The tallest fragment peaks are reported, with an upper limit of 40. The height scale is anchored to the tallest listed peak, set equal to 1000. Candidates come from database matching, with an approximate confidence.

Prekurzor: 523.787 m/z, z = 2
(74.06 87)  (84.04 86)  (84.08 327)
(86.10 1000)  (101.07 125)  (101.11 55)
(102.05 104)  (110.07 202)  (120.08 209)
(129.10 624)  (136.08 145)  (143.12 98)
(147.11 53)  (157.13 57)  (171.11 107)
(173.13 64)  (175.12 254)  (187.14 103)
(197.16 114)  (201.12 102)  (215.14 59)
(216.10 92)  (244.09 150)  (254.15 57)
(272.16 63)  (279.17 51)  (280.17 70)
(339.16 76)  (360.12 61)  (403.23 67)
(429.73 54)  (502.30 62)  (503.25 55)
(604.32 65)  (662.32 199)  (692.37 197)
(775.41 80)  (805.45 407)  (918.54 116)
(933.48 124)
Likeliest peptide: IGTLC(cam)VIDR
ID confidence: 50%
Competing matches: LGTLC(cam)VIDR (50%)
Assigned peaks (top candidate):
(74.06 87)[T immonium]  (84.04 86)[unknown]  (84.08 327)[unknown]
(86.10 1000)[L/I immonium]  (101.07 125)[unknown]  (101.11 55)[unknown]
(102.05 104)[unknown]  (110.07 202)[unknown]  (120.08 209)[unknown]
(129.10 624)[unknown]  (136.08 145)[unknown]  (143.12 98)[a2]
(147.11 53)[unknown]  (157.13 57)[unknown]  (171.11 107)[b2]
(173.13 64)[unknown]  (175.12 254)[y1]  (187.14 103)[unknown]
(197.16 114)[unknown]  (201.12 102)[unknown]  (215.14 59)[unknown]
(216.10 92)[unknown]  (244.09 150)[unknown]  (254.15 57)[b3-H2O]
(272.16 63)[b3]  (279.17 51)[unknown]  (280.17 70)[unknown]
(339.16 76)[unknown]  (360.12 61)[unknown]  (403.23 67)[y3]
(429.73 54)[y7-H2O++]  (502.30 62)[unknown]  (503.25 55)[unknown]
(604.32 65)[unknown]  (662.32 199)[y5]  (692.37 197)[unknown]
(775.41 80)[y6]  (805.45 407)[unknown]  (918.54 116)[unknown]
(933.48 124)[y8]

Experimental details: Recorded for this sample: organism: Synechococcus; treatment: cyanophage infection. Digested with trypsin. The instrument was Q Exactive, and the fragmentation method was HCD.